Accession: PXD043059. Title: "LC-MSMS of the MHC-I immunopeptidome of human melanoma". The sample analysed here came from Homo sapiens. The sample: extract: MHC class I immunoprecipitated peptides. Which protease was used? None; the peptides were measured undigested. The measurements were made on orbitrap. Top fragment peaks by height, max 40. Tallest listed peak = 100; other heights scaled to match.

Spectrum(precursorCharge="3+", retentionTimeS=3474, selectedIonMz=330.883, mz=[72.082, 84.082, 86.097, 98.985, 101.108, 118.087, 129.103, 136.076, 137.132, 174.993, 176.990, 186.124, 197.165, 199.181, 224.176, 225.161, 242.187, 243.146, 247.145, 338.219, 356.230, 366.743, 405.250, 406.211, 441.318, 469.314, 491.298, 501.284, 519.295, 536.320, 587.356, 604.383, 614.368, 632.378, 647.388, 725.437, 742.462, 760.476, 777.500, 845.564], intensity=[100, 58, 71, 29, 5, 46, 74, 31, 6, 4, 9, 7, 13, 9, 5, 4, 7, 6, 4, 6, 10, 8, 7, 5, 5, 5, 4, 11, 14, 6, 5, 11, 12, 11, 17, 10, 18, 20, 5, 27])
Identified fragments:
118.087 y1+ +V
242.187 b2+ +KL
405.250 b3+ +Y
519.295 b5+ +GG
647.388 b6+ +K
760.476 b7+ +L
224.176 b2-H2O+
225.161 b2-NH3+
501.284 b5-H2O+
742.462 b7-H2O+
101.108 a1+
491.298 a5+
186.124 int GK
243.146 int GGK
356.230 int GGKL
406.211 int YGGK
72.082 V immonium
84.082 K-NH3 immonium
86.097 L/I immonium
136.076 Y immonium
Possible identities: {"KLYGGKLIV": "99%"}
Chemical formula: C48H83N11O11
Monoisotopic mass: 989.6274 Da
Cleavages seen: 6 of 8
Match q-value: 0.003
Source protein: Phosphatidylinositol 4,5-bisphosphate 3-kinase catalytic subunit beta isoform (PIK3CB, P42338)
Protein positions: 191-199
Observed mass: 989.627 Da
Residues whose order the peaks leave open: K1-L2